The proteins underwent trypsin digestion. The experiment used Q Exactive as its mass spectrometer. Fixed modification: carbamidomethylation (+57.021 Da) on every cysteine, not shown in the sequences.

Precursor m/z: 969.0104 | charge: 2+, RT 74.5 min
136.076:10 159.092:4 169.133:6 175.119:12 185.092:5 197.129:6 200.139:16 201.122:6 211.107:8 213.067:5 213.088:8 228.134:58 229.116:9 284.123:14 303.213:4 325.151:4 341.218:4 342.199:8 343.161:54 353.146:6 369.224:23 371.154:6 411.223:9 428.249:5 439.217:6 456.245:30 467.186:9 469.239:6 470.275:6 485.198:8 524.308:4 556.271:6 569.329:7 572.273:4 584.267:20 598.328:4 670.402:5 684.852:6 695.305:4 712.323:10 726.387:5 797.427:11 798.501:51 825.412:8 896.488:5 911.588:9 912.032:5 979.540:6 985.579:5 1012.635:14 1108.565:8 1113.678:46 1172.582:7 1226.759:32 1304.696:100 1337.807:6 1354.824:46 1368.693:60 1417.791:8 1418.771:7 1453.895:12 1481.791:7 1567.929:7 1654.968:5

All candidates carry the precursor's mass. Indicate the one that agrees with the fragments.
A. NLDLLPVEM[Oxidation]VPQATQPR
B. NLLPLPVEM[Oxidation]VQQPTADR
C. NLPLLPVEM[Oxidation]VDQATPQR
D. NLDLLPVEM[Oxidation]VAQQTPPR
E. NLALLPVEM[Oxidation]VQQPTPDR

Candidate D: NLDLLPVEM[Oxidation]VAQQTPPR. Match counts for b and y ions: 11 for A, 3 for B, 2 for C, 14 for D and 2 for E.

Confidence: 99%
Assigned peaks: 1304.70 [y12-CH4SO] | 1368.69 [y12] | 228.13 [b2] | 343.16 [b3] | 456.25 [b4] | 369.22 [y3] | 200.14 [a2] | 175.12 [y1] | 797.43 [y7] | 211.11 [b2-NH3] | 1172.58 [y10] | 569.33 [b5] | 684.85 [y12^2] | 439.22 [b4-NH3] | 470.28 [y4] | 726.39 [y6] | 896.49 [y8] | 428.25 [a4] | 572.27 [PVEM[Oxidation]V internal] | 325.15 [b3-H2O] | 598.33 [y5]